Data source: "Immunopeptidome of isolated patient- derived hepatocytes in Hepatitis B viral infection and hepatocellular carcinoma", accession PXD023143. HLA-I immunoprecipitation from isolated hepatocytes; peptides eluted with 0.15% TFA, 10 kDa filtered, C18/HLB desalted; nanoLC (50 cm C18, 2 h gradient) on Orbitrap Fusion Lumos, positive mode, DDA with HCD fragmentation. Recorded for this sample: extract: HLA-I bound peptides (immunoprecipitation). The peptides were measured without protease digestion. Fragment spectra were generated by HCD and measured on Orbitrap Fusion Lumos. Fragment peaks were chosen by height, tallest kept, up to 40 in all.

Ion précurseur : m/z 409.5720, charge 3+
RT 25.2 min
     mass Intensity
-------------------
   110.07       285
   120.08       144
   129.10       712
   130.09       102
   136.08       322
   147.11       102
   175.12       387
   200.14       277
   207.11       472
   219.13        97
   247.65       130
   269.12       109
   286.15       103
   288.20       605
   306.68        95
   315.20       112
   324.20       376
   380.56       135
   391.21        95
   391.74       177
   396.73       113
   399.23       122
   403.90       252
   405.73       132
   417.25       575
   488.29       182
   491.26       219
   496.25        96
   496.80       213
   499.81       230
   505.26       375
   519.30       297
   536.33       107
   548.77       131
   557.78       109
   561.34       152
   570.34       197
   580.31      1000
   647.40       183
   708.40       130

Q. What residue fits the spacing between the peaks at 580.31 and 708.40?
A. For a gap of 128.09, the match is lysine (K), with residue mass 128.09.

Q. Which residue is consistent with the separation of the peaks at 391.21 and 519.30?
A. Spacing 128.09 -> lysine (K), residue mass 128.09.

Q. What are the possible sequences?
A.
1) SFRKKYELR: confident

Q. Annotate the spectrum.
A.
mz,ion
580.31,y4
288.20,y2
417.25,y3
207.11,a2
175.12,y1
324.20,b5++
136.08,Imm-Y
519.30,b4
403.90,precursor-NH3+++
496.80,y7++
570.34,y8++
647.40,b5
488.29,y7-NH3++
120.08,Imm-F
380.56,y8+++
405.73,b6++
708.40,y5
399.23,y3-H2O
396.73,b6-H2O++
315.20,b5-H2O++
391.21,b3